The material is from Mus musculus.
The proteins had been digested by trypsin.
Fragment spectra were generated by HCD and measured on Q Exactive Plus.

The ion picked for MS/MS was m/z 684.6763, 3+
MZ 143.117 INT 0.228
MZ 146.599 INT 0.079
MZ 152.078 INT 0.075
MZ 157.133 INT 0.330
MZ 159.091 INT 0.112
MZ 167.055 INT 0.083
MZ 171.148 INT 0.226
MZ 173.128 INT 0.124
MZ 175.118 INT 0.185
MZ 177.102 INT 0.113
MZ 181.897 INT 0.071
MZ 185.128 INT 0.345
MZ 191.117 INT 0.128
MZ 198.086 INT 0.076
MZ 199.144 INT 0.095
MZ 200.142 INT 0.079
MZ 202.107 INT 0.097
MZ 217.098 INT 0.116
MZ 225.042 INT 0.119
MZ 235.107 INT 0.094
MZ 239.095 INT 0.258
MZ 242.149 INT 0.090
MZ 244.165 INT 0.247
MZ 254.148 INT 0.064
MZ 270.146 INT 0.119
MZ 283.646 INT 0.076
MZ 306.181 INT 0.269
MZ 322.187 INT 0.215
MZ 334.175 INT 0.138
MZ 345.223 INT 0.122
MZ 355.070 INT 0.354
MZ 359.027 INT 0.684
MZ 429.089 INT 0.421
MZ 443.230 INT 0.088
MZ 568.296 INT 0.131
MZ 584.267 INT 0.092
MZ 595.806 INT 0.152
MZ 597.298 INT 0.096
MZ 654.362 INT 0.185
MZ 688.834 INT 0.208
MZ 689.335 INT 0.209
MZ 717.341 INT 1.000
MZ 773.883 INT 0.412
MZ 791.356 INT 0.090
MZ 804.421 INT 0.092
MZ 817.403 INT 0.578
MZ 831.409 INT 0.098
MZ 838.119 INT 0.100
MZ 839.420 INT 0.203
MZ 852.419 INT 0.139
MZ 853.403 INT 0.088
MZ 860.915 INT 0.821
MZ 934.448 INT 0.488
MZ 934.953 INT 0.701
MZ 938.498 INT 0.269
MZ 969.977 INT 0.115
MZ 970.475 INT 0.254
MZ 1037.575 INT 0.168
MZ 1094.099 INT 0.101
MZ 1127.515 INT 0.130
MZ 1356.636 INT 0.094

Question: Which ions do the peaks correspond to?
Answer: [(175.118, "y1+"), (688.834, "y12++"), (717.341, "y13++"), (773.883, "y14++"), (817.403, "y15++"), (860.915, "y16++"), (934.448, "y17++"), (185.128, "b2+"), (157.133, "a2+"), (689.335, "y12++ isotope"), (934.953, "y17++ isotope")]

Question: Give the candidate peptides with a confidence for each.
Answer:
- LAFSSLGGEC(cam)GESLAELRR - 0.99

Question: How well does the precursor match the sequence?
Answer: Since the calculated m/z is 684.6775, the error works out to -1.7 ppm.

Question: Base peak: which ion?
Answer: Peak at m/z 717.341, assigned y13++: the last 13 residues (GGECGESLAELRR), charge 2+.

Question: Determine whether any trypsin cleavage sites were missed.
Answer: Missed cleavages: 1; C-terminal to R18.

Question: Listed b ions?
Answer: b2.